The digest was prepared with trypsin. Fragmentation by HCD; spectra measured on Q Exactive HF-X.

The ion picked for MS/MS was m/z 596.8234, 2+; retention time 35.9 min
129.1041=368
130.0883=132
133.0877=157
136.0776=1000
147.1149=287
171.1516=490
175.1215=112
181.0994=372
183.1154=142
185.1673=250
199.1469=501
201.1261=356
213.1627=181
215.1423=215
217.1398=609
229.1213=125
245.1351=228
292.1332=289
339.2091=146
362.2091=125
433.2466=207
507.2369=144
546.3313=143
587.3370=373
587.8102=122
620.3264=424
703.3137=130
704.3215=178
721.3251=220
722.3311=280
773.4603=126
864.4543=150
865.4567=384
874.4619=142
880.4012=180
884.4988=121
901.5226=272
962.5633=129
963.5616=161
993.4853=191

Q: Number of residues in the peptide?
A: The peptide is 10 residues long.

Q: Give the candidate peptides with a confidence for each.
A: YQQNLLATNK - 90%

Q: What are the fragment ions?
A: 147.1149 is y1, 362.2091 is y3, 433.2466 is y4, 546.3313 is y5, 773.4603 is y7, 901.5226 is y8, 292.1332 is b2, 129.1041 is y1-H2O, 130.0883 is y1-NH3, 884.4988 is y8-NH3, 136.0776 is imm(Y)

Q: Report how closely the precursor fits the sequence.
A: Theoretical m/z 596.8197; mass error +6.3 ppm.

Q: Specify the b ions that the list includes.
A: b2.

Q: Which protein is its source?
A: histidine kinase (CKN69_04490, A0A7Z8CZ80, Carnobacterium divergens), residues 240 to 249 (shared; other genes: 1).

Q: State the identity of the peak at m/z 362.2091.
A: m/z 362.2091, ion y3, the last 3 residues (TNK), charge 1+.